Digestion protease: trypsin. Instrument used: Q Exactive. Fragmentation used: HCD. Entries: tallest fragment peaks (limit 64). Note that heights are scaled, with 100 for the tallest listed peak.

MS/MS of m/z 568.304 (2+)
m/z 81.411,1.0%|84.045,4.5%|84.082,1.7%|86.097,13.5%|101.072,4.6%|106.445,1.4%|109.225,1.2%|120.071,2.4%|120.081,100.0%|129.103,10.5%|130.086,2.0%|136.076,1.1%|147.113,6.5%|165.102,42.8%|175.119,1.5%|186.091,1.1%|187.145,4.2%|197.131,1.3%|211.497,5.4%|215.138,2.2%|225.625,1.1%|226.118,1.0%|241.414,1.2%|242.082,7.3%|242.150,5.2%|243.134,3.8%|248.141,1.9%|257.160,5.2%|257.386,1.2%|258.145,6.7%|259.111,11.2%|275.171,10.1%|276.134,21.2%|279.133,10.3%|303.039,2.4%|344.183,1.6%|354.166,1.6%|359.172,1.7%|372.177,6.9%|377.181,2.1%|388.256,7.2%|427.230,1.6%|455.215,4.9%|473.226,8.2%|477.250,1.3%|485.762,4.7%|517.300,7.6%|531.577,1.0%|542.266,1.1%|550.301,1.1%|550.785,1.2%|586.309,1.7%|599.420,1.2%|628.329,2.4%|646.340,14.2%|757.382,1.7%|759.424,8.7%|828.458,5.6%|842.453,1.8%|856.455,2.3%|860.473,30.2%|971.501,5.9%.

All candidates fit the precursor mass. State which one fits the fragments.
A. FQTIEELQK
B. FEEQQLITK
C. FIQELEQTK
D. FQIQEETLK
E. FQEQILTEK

A, FQTIEELQK. Number of matched b and y ions: 9 for A, 1 for B, 1 for C, 3 for D and 3 for E.

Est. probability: 99%
Interpreted peaks: 84.05 = imm(E-18), 84.08 = imm(K-17), 86.10 = imm(L/I), 101.07 = imm(Q), 120.08 = imm(F), 129.10 = y1-18, 130.09 = y1-17, 147.11 = y1, 187.15 = internal TI-28, 215.14 = internal TI, 242.15 = internal LQ, 243.13 = internal IE, 248.14 = a2, 257.16 = y2-18, 258.15 = y2-17, 275.17 = y2, 276.13 = b2, 344.18 = internal TIE, 354.17 = internal IEE-18, 359.17 = b3-18, 372.18 = internal IEE, 377.18 = b3, 388.26 = y3, 473.23 = internal TIEE, 485.76 = y8-18^2, 517.30 = y4, 628.33 = y5-18, 646.34 = y5, 759.42 = y6, 860.47 = y7